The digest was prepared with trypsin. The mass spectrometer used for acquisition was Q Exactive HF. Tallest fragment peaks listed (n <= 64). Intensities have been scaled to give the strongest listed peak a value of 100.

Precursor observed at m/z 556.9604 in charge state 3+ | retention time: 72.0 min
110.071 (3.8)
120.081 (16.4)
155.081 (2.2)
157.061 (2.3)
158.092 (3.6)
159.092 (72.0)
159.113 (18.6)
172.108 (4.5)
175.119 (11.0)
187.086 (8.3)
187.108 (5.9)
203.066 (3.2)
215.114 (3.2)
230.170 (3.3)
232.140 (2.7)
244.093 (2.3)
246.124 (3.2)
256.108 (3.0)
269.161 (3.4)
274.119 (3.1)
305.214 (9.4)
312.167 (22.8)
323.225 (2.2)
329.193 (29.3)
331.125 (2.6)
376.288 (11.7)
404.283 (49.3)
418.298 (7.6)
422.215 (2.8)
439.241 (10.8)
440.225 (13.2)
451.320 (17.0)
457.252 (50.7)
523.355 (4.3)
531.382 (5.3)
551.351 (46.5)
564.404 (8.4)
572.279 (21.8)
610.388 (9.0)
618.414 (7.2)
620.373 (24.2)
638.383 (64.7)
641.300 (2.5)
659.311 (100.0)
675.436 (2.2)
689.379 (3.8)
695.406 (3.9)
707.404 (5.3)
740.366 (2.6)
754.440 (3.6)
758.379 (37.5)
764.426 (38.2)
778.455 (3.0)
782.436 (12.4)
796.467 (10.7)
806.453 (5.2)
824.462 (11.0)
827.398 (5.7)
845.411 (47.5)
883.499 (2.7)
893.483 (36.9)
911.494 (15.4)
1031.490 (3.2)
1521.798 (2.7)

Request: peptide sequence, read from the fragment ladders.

The precursor has m/z 556.9604 and charge 3+, which gives a neutral mass of 1667.859 Da.

Stepping through the y ions from the C-terminus, beginning from water plus a proton (19.018):
y1 175.119: +156.101 = R
y2 232.140: +57.021 = G
y3 329.193: +97.053 = P
y4 457.252: +128.059 = Q
y5 572.279: +115.027 = D
y6 659.311: +87.032 = S
y7 758.379: +99.068 = V
y8 845.411: +87.032 = S
y9 1031.490: +186.079 = W
Gap from the last y ion to MH+: 637.38 = an unresolved gap

From a start of one proton (1.007), the b ions read from the N-terminal end:
b1 404.283: +403.276 = V with the terminal +304.21
b2 551.351: +147.068 = F
b3 638.383: +87.032 = S
b4 824.462: +186.079 = W
b5 911.494: +87.032 = S

Calculated mass 1667.859 Da; matched peptide (+304.21)-VFSWSVSDQPGR.

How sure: 0.99
Labelled peaks: 120.081 = imm(F), 155.081 = internal-PG, 158.092 = y(1)-NH3, 159.092 = imm(W), 159.113 = internal-SV-CO, 175.119 = y(1), 187.108 = internal-SV, 203.066 = internal-SD, 215.114 = y(2)-NH3, 232.140 = y(2), 244.093 = internal-DQ, 246.124 = internal-SW-CO, 256.108 = internal-SW-H2O, 274.119 = internal-SW, 305.214 = intact tag, 312.167 = y(3)-NH3, 329.193 = y(3), 331.125 = internal-SDQ, 376.288 = a(1), 404.283 = b(1), 439.241 = y(4)-H2O, 440.225 = y(4)-NH3, 457.252 = y(4), 523.355 = a(2), 551.351 = b(2), 572.279 = y(5), 610.388 = a(3), 620.373 = b(3)-H2O, 638.383 = b(3), 641.300 = y(6)-H2O, 659.311 = y(6), 740.366 = y(7)-H2O, 758.379 = y(7), 796.467 = a(4), 806.453 = b(4)-H2O, 824.462 = b(4), 827.398 = y(8)-H2O, 845.411 = y(8), 883.499 = a(5), 893.483 = b(5)-H2O, 911.494 = b(5), 1031.490 = y(9)